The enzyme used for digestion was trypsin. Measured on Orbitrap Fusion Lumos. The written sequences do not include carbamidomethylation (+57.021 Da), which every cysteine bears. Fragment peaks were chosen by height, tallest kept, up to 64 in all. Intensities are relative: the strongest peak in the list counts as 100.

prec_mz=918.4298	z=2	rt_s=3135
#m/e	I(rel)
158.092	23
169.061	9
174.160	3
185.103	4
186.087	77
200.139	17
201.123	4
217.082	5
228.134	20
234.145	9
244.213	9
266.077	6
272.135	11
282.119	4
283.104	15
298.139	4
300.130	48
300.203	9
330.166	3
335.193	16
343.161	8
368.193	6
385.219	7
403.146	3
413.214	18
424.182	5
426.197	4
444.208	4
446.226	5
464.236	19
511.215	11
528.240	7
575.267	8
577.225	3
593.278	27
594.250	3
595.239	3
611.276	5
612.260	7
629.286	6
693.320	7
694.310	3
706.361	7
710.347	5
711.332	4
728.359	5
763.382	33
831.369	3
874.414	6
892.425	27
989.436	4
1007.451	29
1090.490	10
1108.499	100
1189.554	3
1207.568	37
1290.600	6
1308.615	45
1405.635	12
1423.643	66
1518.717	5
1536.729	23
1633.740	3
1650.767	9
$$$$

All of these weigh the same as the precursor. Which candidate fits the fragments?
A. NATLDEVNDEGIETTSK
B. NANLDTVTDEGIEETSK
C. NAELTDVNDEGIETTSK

B, peptide NANLDTVTDEGIEETSK. Matched fragment ions of the b and y series: 4 for A, 20 for B and 4 for C.

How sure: 99%
Interpreted peaks:
y2	234.145
y3	335.193
y4	464.236
y5	593.278
y6	706.361
y7	763.382
y8	892.425
y9	1007.451
y10	1108.499
y11	1207.568
y12	1308.615
y13	1423.643
y14	1536.729
y15	1650.767
b2	186.087
b3	300.130
b4	413.214
b5	528.240
b6	629.286
b7	728.359
y4-H2O	446.226
y5-H2O	575.267
y8-H2O	874.414
y9-H2O	989.436
y10-H2O	1090.490
y11-H2O	1189.554
y12-H2O	1290.600
y13-H2O	1405.635
y14-H2O	1518.717
y15-NH3	1633.740
b2-NH3	169.061
b3-H2O	282.119
b3-NH3	283.104
b5-NH3	511.215
b6-H2O	611.276
b6-NH3	612.260
b7-H2O	710.347
b7-NH3	711.332
a2	158.092
a3	272.135
a4	385.219
internal NL-CO	200.139
internal TV	201.123
internal DT	217.082
internal NL	228.134
internal LDT	330.166
internal NLD	343.161
internal TDEG	403.146
internal NLDT	444.208